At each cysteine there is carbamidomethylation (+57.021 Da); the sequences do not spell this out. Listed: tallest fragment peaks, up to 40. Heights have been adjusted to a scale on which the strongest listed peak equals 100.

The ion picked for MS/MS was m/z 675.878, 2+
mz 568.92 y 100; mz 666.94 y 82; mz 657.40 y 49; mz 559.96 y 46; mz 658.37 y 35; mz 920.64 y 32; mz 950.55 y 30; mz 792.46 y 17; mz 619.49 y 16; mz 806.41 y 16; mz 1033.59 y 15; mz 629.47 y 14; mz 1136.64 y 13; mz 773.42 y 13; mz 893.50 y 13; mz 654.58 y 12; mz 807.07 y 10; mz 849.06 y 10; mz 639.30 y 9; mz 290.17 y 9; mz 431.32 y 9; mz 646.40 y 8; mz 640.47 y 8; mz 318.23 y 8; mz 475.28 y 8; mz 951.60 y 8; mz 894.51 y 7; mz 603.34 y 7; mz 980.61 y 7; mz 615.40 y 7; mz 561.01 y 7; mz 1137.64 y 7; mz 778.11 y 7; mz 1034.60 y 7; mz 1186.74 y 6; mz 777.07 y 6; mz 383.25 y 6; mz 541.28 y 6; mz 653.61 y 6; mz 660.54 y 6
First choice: LTWGTYQQLLK
Conf.: 99%
Competing matches: none close
Formula: C64H99N15O17; Calculated monoisotopic mass: 1349.7343 Da; Bonds covered: 6 of 10; Observed mass: 1349.741 Da
Interpreted peaks: 383.25 is b3-H2O | 541.28 is b5-H2O | 559.96 is y9-H2O++ | 568.92 is y9++ | 619.49 is y10++ | 629.47 is y5 | 666.94 is prec-H2O++ | 792.46 is y6 | 893.50 is y7 | 894.51 is y7 isotope | 950.55 is y8 | 951.60 is y8 isotope | 1136.64 is y9 | 1137.64 is y9 isotope | 1186.74 is b10-H2O

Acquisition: The analysed material came from Homo sapiens. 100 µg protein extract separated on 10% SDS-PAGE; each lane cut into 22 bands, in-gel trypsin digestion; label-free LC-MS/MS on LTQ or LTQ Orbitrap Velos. The sample: material: carotid atherosclerotic plaque tissue; clinical group: carotid atherosclerosis; method: SDS-PAGE in-gel tryptic digest, label-free LC-MS/MS; fraction: gel band 1. Cleaved with trypsin. Fragmentation by CID. Fragments were measured at unit resolution, so match them within 0.5 m/z.